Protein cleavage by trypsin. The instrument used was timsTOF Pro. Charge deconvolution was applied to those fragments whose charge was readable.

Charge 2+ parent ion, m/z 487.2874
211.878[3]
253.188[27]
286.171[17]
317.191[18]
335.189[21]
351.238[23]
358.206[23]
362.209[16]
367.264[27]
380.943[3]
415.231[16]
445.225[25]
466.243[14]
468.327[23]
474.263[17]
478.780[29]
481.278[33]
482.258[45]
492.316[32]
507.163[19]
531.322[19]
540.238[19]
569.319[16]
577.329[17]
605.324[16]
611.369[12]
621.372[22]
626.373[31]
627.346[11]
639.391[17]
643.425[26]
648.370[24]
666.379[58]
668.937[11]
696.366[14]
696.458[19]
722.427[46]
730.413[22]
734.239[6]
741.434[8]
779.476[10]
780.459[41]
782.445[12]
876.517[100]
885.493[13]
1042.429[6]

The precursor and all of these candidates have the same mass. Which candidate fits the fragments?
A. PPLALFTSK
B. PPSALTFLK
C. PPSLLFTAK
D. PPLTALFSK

It is A, PPLALFTSK.

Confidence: 98%
What each peak is:
y8	876.517
y6	666.379
b7-H2O	722.427
y4	482.258
b5	492.316
parent-NH3++	478.780
y6-H2O	648.370
b6-H2O	621.372
y3	335.189
b6	639.391
y5-H2O	577.329
internal LFT	362.209
y7	779.476